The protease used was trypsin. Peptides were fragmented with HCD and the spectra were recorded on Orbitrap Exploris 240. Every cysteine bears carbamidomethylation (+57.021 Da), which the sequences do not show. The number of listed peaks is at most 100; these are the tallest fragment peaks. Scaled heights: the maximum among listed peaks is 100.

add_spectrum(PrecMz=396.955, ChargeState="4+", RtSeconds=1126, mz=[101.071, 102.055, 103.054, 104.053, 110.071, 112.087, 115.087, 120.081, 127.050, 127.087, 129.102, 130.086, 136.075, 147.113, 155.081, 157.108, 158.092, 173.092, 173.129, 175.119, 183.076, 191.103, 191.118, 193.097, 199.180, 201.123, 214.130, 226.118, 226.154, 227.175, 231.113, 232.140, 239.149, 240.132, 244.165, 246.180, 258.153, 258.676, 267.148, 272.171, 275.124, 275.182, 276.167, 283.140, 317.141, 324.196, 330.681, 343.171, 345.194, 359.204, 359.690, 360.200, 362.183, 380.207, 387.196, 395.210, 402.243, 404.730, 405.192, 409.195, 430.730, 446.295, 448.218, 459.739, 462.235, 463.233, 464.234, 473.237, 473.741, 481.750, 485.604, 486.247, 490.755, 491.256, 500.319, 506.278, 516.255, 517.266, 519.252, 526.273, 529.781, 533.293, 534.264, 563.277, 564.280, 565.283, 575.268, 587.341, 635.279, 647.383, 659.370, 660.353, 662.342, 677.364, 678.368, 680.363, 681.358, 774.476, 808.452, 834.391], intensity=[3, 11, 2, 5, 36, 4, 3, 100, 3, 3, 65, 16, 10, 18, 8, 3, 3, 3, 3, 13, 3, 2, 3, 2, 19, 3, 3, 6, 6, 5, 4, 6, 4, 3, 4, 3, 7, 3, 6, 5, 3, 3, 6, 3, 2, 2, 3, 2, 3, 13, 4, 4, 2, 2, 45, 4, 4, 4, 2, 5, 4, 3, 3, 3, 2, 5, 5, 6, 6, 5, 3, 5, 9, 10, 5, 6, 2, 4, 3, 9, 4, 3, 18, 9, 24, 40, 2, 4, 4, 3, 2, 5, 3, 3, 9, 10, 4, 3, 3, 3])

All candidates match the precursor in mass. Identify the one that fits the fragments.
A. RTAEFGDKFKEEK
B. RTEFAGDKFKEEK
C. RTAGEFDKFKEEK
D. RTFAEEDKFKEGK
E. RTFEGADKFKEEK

B, i.e. RTEFAGDKFKEEK. Match counts for b and y ions: 10 for A, 12 for B, 8 for C, 3 for D and 10 for E.

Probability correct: 0.99
Peak identities:
Imm-F: 120.08
y1-H2O: 129.10
b3: 387.20
b4: 534.26
y1: 147.11
y1-NH3: 130.09
a3: 359.20
Imm-E: 102.06
y5: 680.36
y8++ isotope: 491.26
y9++: 526.27
y8++: 490.76
b2: 258.15
y4++: 267.15
y8-H2O++: 481.75
Imm-R-NH3: 112.09
y6++: 404.73
y9-H2O++: 517.27
GDKF internal: 448.22
y6: 808.45
y5-H2O: 662.34
y4: 533.29
b4-H2O: 516.26
y3: 405.19
y7++: 462.24